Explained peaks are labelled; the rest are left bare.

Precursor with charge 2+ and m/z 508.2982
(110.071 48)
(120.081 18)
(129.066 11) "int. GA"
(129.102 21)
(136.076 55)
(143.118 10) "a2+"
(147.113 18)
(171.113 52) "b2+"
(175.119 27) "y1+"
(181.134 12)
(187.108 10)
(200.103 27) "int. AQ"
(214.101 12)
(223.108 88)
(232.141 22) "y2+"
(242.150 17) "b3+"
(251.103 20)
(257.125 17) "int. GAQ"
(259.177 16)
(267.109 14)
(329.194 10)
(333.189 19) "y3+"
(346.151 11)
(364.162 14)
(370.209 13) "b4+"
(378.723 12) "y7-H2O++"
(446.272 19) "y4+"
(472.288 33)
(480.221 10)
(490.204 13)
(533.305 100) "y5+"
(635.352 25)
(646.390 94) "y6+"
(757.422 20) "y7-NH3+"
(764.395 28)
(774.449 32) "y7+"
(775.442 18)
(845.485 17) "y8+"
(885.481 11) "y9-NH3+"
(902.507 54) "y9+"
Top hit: LGAQLSLTGR (secure)
Calculated mass: 1014.5822 Da; Error: -0.3 ppm; Bond coverage: 9 of 9; Species: Bombyx mori; Residues the ladder does not order: none

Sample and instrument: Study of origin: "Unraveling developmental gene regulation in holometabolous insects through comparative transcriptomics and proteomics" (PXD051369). Organism of origin: Bombyx mori. Conditions of this sample: material: whole animal; time: egg, freshly laid (white); stage: egg. The proteins were cleaved with trypsin. MS instrument: Orbitrap Exploris 480 | fragmentation: HCD.